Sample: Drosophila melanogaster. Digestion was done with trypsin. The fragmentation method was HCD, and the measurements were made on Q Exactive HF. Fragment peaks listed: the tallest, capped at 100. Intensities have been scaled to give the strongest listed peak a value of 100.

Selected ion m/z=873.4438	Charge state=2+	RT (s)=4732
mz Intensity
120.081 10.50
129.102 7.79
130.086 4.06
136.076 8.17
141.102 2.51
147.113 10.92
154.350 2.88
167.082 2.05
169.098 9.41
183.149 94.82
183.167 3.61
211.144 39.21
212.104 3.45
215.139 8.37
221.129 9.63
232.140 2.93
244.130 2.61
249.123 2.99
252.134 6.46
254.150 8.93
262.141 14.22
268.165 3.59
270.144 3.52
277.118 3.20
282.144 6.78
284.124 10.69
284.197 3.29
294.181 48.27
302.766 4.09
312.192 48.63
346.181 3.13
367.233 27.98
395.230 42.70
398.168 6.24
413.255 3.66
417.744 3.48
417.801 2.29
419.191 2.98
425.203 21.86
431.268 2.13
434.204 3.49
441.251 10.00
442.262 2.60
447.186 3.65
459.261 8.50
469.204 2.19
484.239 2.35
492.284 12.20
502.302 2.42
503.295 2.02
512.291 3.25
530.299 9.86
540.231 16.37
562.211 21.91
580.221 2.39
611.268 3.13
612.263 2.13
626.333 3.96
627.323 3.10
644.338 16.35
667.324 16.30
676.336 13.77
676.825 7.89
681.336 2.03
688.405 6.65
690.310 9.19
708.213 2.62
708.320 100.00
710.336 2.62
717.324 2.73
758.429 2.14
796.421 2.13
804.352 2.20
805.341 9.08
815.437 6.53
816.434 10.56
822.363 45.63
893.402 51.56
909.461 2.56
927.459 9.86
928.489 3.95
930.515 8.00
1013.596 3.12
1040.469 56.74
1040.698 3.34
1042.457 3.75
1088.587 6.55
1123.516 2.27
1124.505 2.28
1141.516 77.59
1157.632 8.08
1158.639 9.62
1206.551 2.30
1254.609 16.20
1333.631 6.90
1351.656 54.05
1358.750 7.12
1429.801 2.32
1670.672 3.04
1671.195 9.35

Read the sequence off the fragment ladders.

The neutral mass is 1744.873 Da for the 2+ precursor at m/z 873.4438.

Here is the y series, read from the C-terminus and starting from water plus a proton (19.018):
y1 147.113: +128.095 = K
y2 262.141: +115.028 = D
y3 425.203: +163.062 = Y
y4 540.231: +115.028 = D
y5 611.268: +71.037 = A
y6 708.320: +97.052 = P
y7 822.363: +114.043 = N
y8 893.402: +71.039 = A
y9 1040.469: +147.067 = F
y10 1141.516: +101.047 = T
y11 1254.609: +113.093 = L/I
y12 1351.656: +97.047 = P
The last y ion falls 394.22 short of MH+, which corresponds to an unassigned stretch

For the b series, read from the N-terminus and start from a proton (1.007):
b ion 282.144: +281.137 = an unassigned stretch
b ion 395.230: +113.086 = L/I
b ion 492.284: +97.054 = P

Result: [281.137 Da]LPLTFANPADYDK, incomplete where a mass is shown. I and L are not distinguished.

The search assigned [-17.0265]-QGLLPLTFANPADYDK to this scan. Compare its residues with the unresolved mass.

The gap of 281.137 is [-17.0265]-QGL, calculated 281.138.
The peptide's calculated mass is 1744.867 Da.

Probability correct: 0.99
Peak annotations: y1+ (147.113); y2+ (262.141); y3+ (425.203); y4+ (540.231); y5+ (611.268); y6+ (708.320); y7+ (822.363); y8+ (893.402); y9+ (1040.469); y10+ (1141.516); y11+ (1254.609); y12+ (1351.656); y12++ (676.336); b3+ (282.144); b4+ (395.230); b5+ (492.284); y1-H2O+ (129.102); y1-NH3+ (130.086); y2-H2O+ (244.130); y6-H2O+ (690.310); y7-H2O+ (804.352); y7-NH3+ (805.341); y10-H2O+ (1123.516); y12-H2O++ (667.324); b7-H2O+ (688.405); a3+ (254.150); a4+ (367.233); internal PA-CO (141.102); internal PA (169.098); internal LP-CO (183.149); internal LP (211.144); internal NP (212.104); internal LT (215.139); internal TF-CO (221.129); internal TF (249.123); internal PAD (284.124); internal GLL (284.197); internal PLT-H2O (294.181); internal PLT (312.192); internal NPAD (398.168); internal TFAN (434.204); internal PADY (447.186); internal PLTF (459.261); internal PLTFA (530.299); internal PLTFAN (644.338); immonium F (120.081); immonium Y (136.076)